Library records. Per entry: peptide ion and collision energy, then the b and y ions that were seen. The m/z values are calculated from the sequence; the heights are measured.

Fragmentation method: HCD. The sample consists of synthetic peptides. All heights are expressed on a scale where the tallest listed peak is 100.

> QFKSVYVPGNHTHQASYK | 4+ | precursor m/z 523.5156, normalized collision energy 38
147.113 52 y1
276.134 2 b2
310.176 38 y2
377.200 3 b6 2+
397.208 37 y3
404.229 22 b3
413.867 21 y11 3+
468.245 30 y4
486.238 9 y8 2+
543.260 19 y9 2+
571.771 26 y10 2+
590.330 15 b5
596.304 22 y5
620.297 100 y11 2+
733.363 29 y6
753.393 38 b6
834.410 38 y7
971.469 10 y8
1085.512 8 y9

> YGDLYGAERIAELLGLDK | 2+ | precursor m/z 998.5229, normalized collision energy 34
147.113 44 y1
221.092 6 b2
262.140 100 y2
336.119 77 b3
375.224 26 y3
432.245 92 y4
449.203 17 b4
545.329 38 y5
605.299 8 b11 2+
612.266 9 b5
658.413 22 y6
669.820 20 b12 2+
692.893 10 y13 2+
726.362 8 b13 2+
774.425 12 y14 2+
787.456 8 y7
830.967 39 y15 2+
888.481 6 y16 2+
916.991 13 y17 2+
971.577 7 y9
1025.469 13 b9
1127.678 6 y10
1138.553 9 b10
1209.590 10 b11
1256.721 6 y11
1338.632 59 b12
1384.779 33 y13
1451.717 34 b13
1547.843 20 y14
1564.801 31 b14
1621.822 33 b15
1734.906 11 b16
1849.933 19 b17

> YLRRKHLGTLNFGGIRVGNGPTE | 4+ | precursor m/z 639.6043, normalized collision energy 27
148.060 51 y1
249.108 3 y2
346.161 10 y3
403.182 4 y4
451.602 6 b11 3+
500.625 5 b12 3+
517.225 1 y5
519.632 5 b13 3+
538.639 3 b14 3+
574.247 1 y6
576.334 2 b15 3+
628.367 22 b16 3+
661.390 6 b17 3+
673.315 3 y7
676.899 21 b11 2+
680.397 7 b18 3+
718.412 32 b19 3+
737.419 100 b20 3+
750.433 6 b12 2+
769.770 2 b21 3+
778.944 3 b13 2+
798.116 37 y22 3+
803.452 66 b22 3+
807.455 9 b14 2+
829.416 6 y8
1056.543 2 y11

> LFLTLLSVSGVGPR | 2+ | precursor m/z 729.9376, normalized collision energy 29
175.119 29 y1
261.160 45 b2
329.193 15 y3
374.244 11 b3
475.292 13 b4
572.315 42 y6
588.376 13 b5
671.383 18 y7
758.416 100 y8
871.500 74 y9
984.584 30 y10
1085.631 35 y11
1198.715 11 y12